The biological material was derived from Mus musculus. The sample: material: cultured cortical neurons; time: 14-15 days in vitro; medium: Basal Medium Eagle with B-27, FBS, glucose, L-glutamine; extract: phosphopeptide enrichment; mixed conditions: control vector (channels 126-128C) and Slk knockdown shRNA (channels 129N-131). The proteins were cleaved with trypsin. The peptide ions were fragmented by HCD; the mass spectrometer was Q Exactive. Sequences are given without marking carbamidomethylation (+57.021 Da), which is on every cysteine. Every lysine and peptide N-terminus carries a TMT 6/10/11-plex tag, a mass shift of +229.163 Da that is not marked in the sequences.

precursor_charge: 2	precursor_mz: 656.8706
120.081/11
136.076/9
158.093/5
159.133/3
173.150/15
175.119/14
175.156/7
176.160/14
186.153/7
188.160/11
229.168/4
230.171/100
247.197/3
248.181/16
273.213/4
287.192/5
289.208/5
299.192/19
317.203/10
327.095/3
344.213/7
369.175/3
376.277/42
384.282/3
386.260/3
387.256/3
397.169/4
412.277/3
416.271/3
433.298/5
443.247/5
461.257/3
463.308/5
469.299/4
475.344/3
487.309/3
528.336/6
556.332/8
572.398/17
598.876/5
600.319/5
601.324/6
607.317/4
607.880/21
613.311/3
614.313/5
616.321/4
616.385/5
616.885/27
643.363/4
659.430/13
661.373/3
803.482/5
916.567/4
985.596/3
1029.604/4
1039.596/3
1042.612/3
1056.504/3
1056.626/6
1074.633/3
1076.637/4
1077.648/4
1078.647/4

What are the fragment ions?
- y1, 376.277
- y2, 475.344
- y3, 572.398
- y4, 659.430
- y6, 803.482
- y7, 916.567
- b1, 397.169
- b2-H3PO4, 412.277
- b3-H3PO4, 469.299
- b4-H3PO4, 556.332
- b5-H3PO4, 643.363
- a1, 369.175
- precursor-H3PO4^2, 607.880
- cleaved tag, 230.171

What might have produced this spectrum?
1) S[+79.9663]LGSSPVK (near certain)

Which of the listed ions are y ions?
y1, y2, y3, y4, y6 and y7.

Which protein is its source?
Retroelement silencing factor 1 (Resf1, Q5DTW7), residues 1514 to 1521.